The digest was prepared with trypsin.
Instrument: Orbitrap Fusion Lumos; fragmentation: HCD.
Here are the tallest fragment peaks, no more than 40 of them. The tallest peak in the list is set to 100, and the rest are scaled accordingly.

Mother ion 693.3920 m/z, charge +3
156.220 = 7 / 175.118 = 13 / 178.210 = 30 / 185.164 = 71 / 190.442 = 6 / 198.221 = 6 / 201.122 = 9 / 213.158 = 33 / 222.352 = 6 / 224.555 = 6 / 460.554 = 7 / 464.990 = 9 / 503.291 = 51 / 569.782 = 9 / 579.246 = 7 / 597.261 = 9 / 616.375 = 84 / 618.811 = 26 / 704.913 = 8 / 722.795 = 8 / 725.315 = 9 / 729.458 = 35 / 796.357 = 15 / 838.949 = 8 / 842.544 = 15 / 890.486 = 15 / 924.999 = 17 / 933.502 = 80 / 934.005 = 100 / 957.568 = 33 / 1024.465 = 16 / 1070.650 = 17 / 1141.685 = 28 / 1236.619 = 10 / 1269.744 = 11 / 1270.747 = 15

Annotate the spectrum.
175.118: y1; 185.164: a2; 201.122: LS internal; 213.158: b2; 503.291: y4; 616.375: y5; 618.811: b12^2+; 729.458: y6; 842.544: y7; 933.502: y17^2+; 934.005: y17^2+ 13C; 957.568: y8; 1070.650: y9; 1141.685: y10; 1236.619: b12; 1269.744: y11; 1270.747: y11 13C

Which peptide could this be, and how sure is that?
{"VLSGLDSHQAIDLLISQLR": 0.99}

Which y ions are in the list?
y1, y4, y5, y6, y7, y8, y9, y10, y11 and y17.

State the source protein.
Transcription termination factor Rho (rho, I7G6F1), residues 644 to 662.